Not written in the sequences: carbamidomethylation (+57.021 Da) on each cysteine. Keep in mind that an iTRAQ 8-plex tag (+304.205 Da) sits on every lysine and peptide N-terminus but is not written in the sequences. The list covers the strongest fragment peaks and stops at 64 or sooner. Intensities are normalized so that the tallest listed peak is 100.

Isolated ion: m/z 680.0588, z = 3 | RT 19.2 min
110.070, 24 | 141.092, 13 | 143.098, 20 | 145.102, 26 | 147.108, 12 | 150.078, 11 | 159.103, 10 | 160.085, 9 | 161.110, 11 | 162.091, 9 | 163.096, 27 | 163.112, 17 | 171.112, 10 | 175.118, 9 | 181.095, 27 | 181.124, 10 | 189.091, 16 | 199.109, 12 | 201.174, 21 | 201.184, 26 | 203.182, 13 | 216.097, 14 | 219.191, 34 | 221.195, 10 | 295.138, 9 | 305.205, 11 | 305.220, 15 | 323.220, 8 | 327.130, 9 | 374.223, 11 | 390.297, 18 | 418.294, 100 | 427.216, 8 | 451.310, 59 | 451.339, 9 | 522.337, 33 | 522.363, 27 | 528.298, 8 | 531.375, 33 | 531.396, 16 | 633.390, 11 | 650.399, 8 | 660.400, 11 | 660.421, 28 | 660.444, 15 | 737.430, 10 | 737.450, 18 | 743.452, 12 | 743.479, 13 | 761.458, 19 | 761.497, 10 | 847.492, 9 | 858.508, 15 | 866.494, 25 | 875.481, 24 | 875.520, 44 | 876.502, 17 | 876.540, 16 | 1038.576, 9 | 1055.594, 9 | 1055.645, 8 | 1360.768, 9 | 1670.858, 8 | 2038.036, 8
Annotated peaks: y1 at 451.310, y2 at 522.363, y4 at 737.450, y5 at 866.494, b1 at 418.294, b2 at 531.375, b3 at 660.421, b4 at 761.458, b5 at 875.520, y3-NH3 at 633.390, b4-H2O at 743.452, b7-H2O at 1055.594, a1 at 390.297, internal-PTVE at 427.216
Best hit: LLETNPTVESQAK, near certain
Elemental formula: C75[13C]14H152N22[15N]2O29
Calculated monoisotopic mass: 2037.1567 Da
Precursor mass error: -1.1 ppm
Matched intensity: 37%
Bond coverage: 9 of 12
Source protein: Coatomer subunit alpha (Ahy_A09g042704, A0A445BGN3)
Location: 1120-1132
Taxon: Arachis hypogaea
Order taken from the database: P6-V8, S10-Q11

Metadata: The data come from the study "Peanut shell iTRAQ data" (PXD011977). Biological source: Arachis hypogaea. Sample details: run type: fraction series; material: shell; extract: high-pH reversed-phase peptide fraction; itraq channels: mixed treatment conditions. Enzyme: trypsin. MS instrument: TripleTOF 5600.